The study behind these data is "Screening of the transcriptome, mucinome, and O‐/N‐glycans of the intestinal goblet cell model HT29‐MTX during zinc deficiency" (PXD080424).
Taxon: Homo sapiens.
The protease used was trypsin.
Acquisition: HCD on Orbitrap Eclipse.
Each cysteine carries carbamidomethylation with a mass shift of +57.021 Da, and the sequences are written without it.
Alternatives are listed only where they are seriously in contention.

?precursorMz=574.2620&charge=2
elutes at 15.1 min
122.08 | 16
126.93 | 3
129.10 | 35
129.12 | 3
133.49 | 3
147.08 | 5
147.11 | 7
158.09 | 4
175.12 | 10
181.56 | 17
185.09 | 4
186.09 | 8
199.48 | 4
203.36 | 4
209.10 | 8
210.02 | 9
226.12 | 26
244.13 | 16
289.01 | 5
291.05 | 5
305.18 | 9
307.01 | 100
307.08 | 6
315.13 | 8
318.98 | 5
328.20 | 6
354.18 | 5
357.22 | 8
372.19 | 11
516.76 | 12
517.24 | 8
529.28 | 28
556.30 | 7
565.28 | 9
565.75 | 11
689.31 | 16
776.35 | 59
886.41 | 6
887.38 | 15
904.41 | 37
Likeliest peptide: DKQSCPAGER (high, 99%)
Chemical formula: C44H74N16O18S
Monoisotopic mass: 1146.5088 Da
Precursor mass error: +0.6 ppm
Intensity explained: 42%
Bond coverage: 5 of 9
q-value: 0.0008
Source protein: IgGFc-binding protein (FCGBP, Q9Y6R7)
Location: 837-846
Observed mass: 1146.509 Da
Ions assigned: 529.28 y5, 689.31 y6, 776.35 y7, 904.41 y8, 516.76 y9++, 244.13 b2, 372.19 b3, 887.38 y8-NH3, 226.12 b2-H2O, 354.18 b3-H2O, 565.75 prec-NH3++